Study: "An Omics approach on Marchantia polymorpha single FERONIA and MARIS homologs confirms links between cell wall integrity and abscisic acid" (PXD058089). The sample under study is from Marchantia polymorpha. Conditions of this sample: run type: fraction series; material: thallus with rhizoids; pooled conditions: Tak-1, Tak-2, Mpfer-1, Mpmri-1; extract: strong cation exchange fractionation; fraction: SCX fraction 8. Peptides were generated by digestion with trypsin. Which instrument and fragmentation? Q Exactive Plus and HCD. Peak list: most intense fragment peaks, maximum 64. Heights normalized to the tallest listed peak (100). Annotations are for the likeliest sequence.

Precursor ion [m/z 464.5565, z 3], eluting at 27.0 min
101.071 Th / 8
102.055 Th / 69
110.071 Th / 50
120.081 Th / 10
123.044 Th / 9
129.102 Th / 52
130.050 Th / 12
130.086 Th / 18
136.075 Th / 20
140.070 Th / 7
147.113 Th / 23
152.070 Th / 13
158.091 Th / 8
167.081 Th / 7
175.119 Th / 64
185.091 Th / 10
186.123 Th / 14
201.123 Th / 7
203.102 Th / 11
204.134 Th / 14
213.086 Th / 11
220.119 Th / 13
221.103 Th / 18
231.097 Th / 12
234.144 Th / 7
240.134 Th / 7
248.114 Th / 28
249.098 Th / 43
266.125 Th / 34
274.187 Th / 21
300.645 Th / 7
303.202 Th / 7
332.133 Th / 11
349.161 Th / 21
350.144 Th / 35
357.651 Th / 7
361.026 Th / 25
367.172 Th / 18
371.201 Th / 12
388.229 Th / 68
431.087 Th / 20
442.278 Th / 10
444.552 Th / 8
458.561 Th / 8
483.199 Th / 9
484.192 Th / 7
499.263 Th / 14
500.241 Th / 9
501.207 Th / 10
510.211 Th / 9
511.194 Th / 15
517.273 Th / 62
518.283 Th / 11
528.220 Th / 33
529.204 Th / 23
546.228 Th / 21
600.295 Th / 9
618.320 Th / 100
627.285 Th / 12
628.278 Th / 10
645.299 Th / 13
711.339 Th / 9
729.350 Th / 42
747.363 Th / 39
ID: unidentified
Neutral mass: 1390.648 Da